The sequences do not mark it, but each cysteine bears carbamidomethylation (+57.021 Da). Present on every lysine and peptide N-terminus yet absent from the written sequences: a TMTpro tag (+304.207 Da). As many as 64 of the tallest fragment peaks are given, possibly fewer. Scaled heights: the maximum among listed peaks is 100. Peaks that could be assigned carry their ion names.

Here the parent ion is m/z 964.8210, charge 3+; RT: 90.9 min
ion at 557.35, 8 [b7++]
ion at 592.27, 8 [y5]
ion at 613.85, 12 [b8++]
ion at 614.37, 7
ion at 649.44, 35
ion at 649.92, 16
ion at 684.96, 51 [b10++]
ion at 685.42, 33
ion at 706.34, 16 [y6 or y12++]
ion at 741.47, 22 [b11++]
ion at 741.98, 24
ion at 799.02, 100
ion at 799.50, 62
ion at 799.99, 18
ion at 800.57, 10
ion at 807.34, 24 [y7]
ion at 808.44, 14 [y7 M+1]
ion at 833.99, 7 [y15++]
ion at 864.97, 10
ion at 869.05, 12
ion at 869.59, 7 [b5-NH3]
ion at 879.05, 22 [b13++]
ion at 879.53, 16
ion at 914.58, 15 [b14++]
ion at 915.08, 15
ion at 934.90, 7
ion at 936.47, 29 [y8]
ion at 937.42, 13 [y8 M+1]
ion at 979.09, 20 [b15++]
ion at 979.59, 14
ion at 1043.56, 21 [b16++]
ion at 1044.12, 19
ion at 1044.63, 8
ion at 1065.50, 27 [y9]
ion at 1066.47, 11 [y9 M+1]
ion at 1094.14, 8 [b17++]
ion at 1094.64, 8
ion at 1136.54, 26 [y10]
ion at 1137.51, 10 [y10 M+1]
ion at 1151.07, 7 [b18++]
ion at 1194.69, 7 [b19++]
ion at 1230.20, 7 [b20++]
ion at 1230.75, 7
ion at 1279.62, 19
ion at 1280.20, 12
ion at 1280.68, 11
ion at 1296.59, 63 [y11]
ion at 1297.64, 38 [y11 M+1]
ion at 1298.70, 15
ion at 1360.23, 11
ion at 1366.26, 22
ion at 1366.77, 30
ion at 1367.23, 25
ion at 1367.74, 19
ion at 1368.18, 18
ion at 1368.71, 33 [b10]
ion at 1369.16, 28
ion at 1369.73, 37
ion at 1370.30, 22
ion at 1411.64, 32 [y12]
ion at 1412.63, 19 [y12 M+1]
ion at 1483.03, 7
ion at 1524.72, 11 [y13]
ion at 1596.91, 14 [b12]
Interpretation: AWRPALNLAALDCAEETNSAVCR (confident)
Modified residues: only the fixed ones
Molecular formula: C116[13C]7H199N35[15N]2O39S2
Explained intensity: 46%
Bonds covered: 13 of 22
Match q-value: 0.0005
Residues whose order the peaks leave open: A1-N7, V21-R23

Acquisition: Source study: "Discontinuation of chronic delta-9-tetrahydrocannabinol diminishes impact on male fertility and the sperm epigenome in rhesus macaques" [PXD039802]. Species sampled: Macaca mulatta. Peptides were produced with trypsin as the protease. Tandem mass spectra were obtained on Orbitrap Fusion. The fragment scans are low resolution (about ±0.5 m/z).